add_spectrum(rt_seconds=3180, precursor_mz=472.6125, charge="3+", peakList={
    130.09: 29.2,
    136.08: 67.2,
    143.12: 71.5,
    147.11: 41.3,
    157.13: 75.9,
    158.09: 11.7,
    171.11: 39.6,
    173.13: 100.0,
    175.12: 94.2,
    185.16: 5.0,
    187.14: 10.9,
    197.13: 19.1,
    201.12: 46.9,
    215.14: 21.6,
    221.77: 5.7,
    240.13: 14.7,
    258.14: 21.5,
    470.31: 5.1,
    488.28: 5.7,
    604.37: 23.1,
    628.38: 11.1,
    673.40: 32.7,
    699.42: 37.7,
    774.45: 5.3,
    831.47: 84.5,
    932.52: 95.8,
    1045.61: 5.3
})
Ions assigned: {"175.12": "y1", "488.28": "y4", "673.40": "y6", "774.45": "y7", "831.47": "y8", "932.52": "y9", "1045.61": "y10", "171.11": "b2", "158.09": "y1-17", "143.12": "a2", "173.13": "internal-LS-28", "187.14": "internal-LT-28", "197.13": "internal-LT-18", "201.12": "internal-LS", "215.14": "internal-LT", "240.13": "internal-KE-18", "258.14": "internal-KE"}
Interpretation: LGLSLTGTGKELAR [98%]
Mods: none | Chemical formula: C61H110N18O20 | Monoisotopic mass: 1414.8144 Da | Observed mass: 1414.816 Da

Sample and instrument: Enzyme: trypsin. Data were collected on Q Exactive.